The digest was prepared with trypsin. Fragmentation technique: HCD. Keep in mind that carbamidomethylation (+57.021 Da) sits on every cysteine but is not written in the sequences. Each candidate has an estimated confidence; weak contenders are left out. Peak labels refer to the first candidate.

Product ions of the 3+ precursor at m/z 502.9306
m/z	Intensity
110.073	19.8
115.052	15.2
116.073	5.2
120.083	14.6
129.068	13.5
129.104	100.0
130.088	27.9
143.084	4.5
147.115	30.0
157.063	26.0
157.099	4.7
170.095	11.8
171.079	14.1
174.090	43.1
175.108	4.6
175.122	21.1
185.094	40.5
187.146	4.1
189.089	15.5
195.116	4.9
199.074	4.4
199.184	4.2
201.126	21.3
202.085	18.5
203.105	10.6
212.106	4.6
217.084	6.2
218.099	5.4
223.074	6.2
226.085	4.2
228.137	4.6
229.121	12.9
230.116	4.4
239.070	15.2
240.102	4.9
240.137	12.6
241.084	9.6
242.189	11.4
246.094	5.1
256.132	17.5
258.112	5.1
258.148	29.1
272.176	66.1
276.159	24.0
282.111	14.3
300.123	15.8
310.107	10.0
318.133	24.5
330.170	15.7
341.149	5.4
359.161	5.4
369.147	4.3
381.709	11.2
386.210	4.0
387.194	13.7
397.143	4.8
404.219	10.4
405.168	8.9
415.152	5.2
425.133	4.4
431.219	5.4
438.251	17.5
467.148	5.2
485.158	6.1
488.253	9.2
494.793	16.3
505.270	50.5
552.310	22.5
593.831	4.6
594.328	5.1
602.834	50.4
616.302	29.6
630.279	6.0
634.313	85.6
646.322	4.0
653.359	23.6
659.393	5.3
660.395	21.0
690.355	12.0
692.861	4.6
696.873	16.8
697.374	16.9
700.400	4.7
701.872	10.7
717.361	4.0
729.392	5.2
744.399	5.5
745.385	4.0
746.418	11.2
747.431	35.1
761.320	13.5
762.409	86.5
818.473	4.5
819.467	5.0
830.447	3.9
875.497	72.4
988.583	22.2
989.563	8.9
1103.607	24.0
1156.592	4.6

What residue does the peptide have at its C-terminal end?
Lysine (K)

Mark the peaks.
129.104 y1-H2O, 130.088 y1-NH3, 147.115 y1, 171.079 ST-H2O internal, 174.090 a2, 185.094 TT-H2O internal, 189.089 ST internal, 199.074 TD-H2O internal, 201.126 DI-CO internal, 202.085 b2, 203.105 TT internal, 212.106 TQ-H2O internal, 217.084 TD internal, 229.121 DI internal, 230.116 TQ internal, 240.102 QE-H2O internal, 242.189 LK internal, 258.112 QE internal, 258.148 y2-H2O, 276.159 y2, 300.123 TTD-H2O internal, 318.133 TTD internal, 330.170 TDI internal, 341.149 ETQ-H2O internal, 359.161 ETQ internal, 381.709 y6^2, 386.210 y3-H2O, 387.194 y3-NH3, 404.219 y3, 405.168 STTD internal, 431.219 TTDI internal, 438.251 y7^2, 494.793 y8^2, 505.270 y4, 552.310 y9^2, 593.831 y10-H2O^2, 594.328 y10-H2O^2 13C, 602.834 y10^2, 616.302 y5-H2O, 634.313 y5, 653.359 y11^2, 696.873 y12^2, 697.374 y12^2 13C, 744.399 y6-H2O, 745.385 b7, 762.409 y6, 875.497 y7, 988.583 y8, 1103.607 y9

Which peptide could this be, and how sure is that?
NSTTDILKETQEK
Confidence: 0.99